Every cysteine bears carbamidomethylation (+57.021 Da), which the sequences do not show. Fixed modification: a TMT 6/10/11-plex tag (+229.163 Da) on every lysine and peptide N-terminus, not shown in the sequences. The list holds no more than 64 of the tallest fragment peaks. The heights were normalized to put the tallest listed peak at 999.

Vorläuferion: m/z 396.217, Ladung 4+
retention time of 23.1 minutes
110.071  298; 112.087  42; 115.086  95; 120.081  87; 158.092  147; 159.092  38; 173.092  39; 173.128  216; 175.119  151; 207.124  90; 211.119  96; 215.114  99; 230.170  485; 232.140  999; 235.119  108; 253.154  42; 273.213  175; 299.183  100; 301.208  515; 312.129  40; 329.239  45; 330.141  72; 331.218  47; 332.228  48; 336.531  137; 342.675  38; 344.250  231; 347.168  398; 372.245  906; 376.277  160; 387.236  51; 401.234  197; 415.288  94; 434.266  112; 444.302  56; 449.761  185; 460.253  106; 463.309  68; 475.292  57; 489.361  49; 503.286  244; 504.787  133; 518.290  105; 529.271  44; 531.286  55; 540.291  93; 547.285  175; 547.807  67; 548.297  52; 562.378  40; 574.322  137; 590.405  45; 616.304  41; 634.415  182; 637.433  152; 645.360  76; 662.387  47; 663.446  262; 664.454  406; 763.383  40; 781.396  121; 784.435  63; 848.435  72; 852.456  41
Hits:
1. AAMAARPHSIDGR - very strong
Modified residues: only the fixed ones | Calculated monoisotopic mass: 1580.8408 Da | Explained intensity: 68% | Bond coverage: 12 of 12 | Source protein: Heterogeneous nuclear ribonucleoproteins A2/B1 (HNRNPA2B1, P22626) | Protein positions: 77-89 | Protein's organism: Homo sapiens | Observed mass: 1580.839 Da | Residues the ladder does not order: none
Fragment assignments: {"y1": 175.119, "y2": 232.140, "y3": 347.168, "y4": 460.253, "y5": 547.285, "y6²⁺": 342.675, "y7": 781.396, "y10²⁺": 540.291, "b1": 301.208, "b2": 372.245, "b3": 503.286, "b4": 574.322, "b5": 645.360, "b6²⁺": 401.234, "b7²⁺": 449.761, "b8²⁺": 518.290, "y1-NH3": 158.092, "y2-NH3": 215.114, "y3-NH3": 330.141, "y5-H2O": 529.271, "y7-H2O": 763.383, "y10-H2O²⁺": 531.286, "b6-NH3": 784.435, "a1": 273.213, "a2": 344.250, "a3": 475.292, "PH-CO internal": 207.124, "PH internal": 235.119, "AAR internal": 299.183, "imm H": 110.071, "imm R-NH3": 112.087, "intact tag": 230.170}

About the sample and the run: This sample is of Homo sapiens origin. Protease for the digest: trypsin. Setup: Orbitrap Fusion Lumos, HCD.